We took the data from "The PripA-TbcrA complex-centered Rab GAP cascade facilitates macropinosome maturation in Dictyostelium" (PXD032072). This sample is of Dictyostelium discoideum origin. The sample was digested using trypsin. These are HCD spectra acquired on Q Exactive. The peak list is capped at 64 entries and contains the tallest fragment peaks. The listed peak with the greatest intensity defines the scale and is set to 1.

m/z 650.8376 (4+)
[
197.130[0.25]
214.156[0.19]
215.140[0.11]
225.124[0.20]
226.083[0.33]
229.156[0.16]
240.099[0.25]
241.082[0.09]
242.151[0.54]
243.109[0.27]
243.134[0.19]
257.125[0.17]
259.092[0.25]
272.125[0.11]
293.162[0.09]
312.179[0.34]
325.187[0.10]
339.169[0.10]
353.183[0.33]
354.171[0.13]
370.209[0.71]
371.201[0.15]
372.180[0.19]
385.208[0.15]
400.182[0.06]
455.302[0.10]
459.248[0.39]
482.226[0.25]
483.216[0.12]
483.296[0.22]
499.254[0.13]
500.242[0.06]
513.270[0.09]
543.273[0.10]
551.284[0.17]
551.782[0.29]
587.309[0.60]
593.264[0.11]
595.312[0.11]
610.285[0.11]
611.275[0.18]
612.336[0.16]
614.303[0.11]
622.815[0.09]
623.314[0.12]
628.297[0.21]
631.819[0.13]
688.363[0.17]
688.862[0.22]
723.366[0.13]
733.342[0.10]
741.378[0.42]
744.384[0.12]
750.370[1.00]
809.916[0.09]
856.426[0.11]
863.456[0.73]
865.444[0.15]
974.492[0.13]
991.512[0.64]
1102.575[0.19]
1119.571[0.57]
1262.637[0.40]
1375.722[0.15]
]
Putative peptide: IQQIEELENQLE[+14.0157]QQLYQFHR
Probability: 0.90
PTMs: methylation on E12
Chemical formula: C115H178N32O37
Theoretical neutral mass: 2599.3031 Da
Precursor error: +7.0 ppm
Backbone bonds with an ion: 14 of 19
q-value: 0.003
Source protein: PH domain-containing protein DDB_G0275795 (DDB_G0275795, Q1ZXL0)
Taxon: Dictyostelium discoideum
Precursor neutral mass: 2599.321 Da
Residues whose order the peaks leave open: I1-Q2, L7-Q10, H19-R20
Peak annotations: 312.179 = y(2) | 459.248 = y(3) | 587.309 = y(4) | 750.370 = y(5) | 863.456 = y(6) | 991.512 = y(7) | 1119.571 = y(8) | 1262.637 = y(9) | 631.819 = y(9)^2 | 1375.722 = y(10) | 688.363 = y(10)^2 | 744.384 = y(17)^3 | 242.151 = b(2) | 370.209 = b(3) | 483.296 = b(4) | 612.336 = b(5) | 741.378 = b(6) | 733.342 = y(5)-NH3 | 974.492 = y(7)-NH3 | 551.782 = y(8)-NH3^2 | 622.815 = y(9)-H2O^2 | 623.314 = y(9)-NH3^2 | 225.124 = b(2)-NH3 | 353.183 = b(3)-NH3 | 595.312 = b(5)-NH3 | 723.366 = b(6)-H2O | 214.156 = a(2) | 455.302 = a(4) | 215.140 = int(IE-CO) | 241.082 = int(EE-H2O) | 243.109 = int(NQ) | 243.134 = int(IE) | 257.125 = int(QQ) | 259.092 = int(EE) | 272.125 = int(E[+14.0157]Q) | 372.180 = int(IEE) | 385.208 = int(QLE[+14.0157]) | 400.182 = int(E[+14.0157]QQ) | 499.254 = int(QQIE) | 513.270 = int(QLE[+14.0157]Q) | 688.862 = y(10)^2+i